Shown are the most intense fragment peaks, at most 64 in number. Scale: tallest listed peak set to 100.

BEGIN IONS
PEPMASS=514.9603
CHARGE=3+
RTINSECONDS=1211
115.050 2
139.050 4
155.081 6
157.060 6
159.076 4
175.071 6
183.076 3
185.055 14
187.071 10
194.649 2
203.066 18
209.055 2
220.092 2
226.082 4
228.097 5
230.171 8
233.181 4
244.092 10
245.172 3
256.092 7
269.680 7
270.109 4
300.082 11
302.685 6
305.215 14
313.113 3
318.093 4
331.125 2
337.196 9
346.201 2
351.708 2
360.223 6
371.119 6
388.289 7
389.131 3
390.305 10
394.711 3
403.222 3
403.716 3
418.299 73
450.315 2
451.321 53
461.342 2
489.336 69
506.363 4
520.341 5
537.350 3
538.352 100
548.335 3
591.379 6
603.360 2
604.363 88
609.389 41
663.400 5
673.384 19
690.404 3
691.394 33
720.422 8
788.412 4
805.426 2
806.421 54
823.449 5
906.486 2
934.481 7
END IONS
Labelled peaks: 159.076 (internal-AS), 175.071 (internal-DS-CO), 185.055 (internal-DS-H2O), 187.071 (internal-AD), 203.066 (internal-DS), 244.092 (internal-DQ), 269.680 (y2++), 300.082 (internal-DSD-H2O), 305.215 (cleaved tag), 313.113 (internal-SDQ-H2O), 318.093 (internal-DSD), 331.125 (internal-SDQ), 360.223 (y4-H2O++), 389.131 (internal-ADSD), 390.305 (a1), 418.299 (b1), 451.321 (y1), 461.342 (a2), 489.336 (b2), 520.341 (y2-H2O), 538.352 (y2), 591.379 (y3-H2O), 604.363 (b3), 609.389 (y3), 663.400 (a4), 673.384 (b4-H2O), 691.394 (b4), 720.422 (y4-NH3), 788.412 (b5-H2O), 806.421 (b5), 906.486 (a6), 934.481 (b6)
Potential peptides:
1) [TMTpro]-LADSDQASK[TMTpro], probability 99%
Modifications: a TMTpro tag on the N-terminus and a TMTpro tag on K9
Molecular formula: C53[13C]14H113N13[15N]4O23
Calculated monoisotopic mass: 1541.8546 Da
Precursor error: +2.9 ppm
Bonds covered: 8 of 8
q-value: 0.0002
From protein: Nuclear mitotic apparatus protein 1 (NUMA1, Q14980)
Location: 1558-1566
Protein's organism: Homo sapiens
Precursor neutral mass: 1541.859 Da
Order not fixed by the main ion series: none

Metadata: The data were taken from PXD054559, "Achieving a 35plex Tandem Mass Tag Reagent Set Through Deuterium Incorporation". Origin (species): Homo sapiens. Conditions of this sample: material: cells. Protein digestion was performed with trypsin. Fragmentation used: HCD.